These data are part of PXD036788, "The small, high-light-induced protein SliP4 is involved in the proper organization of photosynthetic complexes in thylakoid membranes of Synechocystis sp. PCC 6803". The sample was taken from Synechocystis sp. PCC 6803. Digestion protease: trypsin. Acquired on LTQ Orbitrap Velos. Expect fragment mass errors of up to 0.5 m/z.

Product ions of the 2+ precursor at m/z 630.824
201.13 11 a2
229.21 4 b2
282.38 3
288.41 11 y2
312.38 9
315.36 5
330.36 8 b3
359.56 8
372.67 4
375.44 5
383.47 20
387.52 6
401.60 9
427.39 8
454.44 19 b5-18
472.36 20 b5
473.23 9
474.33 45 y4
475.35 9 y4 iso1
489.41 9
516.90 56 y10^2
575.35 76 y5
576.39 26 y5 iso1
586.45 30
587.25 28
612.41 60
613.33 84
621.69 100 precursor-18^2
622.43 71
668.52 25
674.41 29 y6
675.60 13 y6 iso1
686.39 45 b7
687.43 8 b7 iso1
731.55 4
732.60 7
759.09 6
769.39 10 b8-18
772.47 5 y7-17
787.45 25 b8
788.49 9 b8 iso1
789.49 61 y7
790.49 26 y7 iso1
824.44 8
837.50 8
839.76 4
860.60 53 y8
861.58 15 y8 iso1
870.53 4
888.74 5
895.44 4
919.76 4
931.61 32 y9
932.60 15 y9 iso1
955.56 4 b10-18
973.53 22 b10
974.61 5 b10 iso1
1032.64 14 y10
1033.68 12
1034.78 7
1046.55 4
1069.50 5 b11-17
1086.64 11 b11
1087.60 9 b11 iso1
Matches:
1. DLTAADVTN[+0.9840]AIR 98%
Elemental formula: C52H89N15O21
Backbone bonds with an ion: 9 of 11
Source protein: Cation or drug efflux system protein (slr0369, Q55584)
Protein positions: 207-218
Protein's organism: Synechocystis sp.
Observed mass: 1259.633 Da